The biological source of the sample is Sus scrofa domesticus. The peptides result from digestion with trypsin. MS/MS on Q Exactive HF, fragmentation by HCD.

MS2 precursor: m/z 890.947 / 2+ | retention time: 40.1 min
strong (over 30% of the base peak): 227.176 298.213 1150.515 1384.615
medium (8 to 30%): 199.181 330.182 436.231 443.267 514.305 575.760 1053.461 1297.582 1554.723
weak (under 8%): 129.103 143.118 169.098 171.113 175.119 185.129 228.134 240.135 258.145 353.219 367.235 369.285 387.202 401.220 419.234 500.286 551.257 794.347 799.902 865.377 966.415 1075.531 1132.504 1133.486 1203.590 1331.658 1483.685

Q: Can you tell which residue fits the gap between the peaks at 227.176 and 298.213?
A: Between the peaks lies a gap of 71.037, matching alanine (A), for which the residue mass is 71.037.

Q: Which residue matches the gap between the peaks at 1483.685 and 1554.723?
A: With a residue mass of 71.037, alanine (A) matches the gap of 71.038.

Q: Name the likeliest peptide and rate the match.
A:
#1 IIAVSFPSTANEDNFR: very high, 99%

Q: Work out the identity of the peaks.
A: 175.12 y1, 436.23 y3, 551.26 y4, 794.35 y6, 865.38 y7, 1053.46 y9, 1150.52 y10, 575.76 y10++, 1297.58 y11, 1384.62 y12, 1483.69 y13, 1554.72 y14, 227.18 b2, 298.21 b3, 1132.50 y10-H2O, 1133.49 y10-NH3, 199.18 a2, 143.12 internal AV-CO, 171.11 internal AV, 185.13 internal IA, 240.14 internal AVS-H2O, 258.15 internal AVS

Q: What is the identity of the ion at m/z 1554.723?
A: The ion y14 accounts for m/z 1554.723: the last 14 residues (AVSFPSTANEDNFR), charge 1+.

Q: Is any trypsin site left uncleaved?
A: No site was missed.